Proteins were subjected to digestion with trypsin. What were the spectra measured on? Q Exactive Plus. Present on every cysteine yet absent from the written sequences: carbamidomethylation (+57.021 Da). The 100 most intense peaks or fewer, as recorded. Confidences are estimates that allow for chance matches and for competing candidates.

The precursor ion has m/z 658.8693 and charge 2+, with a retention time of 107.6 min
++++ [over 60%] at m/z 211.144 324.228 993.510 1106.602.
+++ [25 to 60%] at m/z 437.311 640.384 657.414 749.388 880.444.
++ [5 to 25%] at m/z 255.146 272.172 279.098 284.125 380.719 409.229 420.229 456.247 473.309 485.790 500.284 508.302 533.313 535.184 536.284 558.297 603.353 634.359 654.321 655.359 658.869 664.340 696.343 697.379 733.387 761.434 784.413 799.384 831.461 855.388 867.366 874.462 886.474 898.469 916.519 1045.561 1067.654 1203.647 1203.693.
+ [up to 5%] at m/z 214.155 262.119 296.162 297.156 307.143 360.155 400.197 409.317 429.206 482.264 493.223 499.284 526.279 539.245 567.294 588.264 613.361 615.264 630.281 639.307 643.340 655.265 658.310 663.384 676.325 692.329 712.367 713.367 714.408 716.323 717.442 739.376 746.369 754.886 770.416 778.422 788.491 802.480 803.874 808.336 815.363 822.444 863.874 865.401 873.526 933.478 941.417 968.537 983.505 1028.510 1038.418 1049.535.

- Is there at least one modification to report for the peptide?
  No modification to report.

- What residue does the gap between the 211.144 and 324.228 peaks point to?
  The gap is 113.084, which matches leucine or isoleucine (L/I), residue mass 113.084.

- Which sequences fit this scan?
  LPLLMDTLCLK
ID confidence: very strong, 99%

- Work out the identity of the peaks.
  211.144: b2
324.228: b3
409.317: a4
420.229: y3
437.311: b4
533.313: y4
634.359: y5
658.869: precursor(2+)
749.388: y6
993.510: y8
1106.602: y9
1203.647: y10

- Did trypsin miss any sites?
  Missed cleavages: none.

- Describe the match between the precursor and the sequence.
  With a calculated m/z of 658.8695, the error comes to -0.2 ppm.

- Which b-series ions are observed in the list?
  b2, b3 and b4.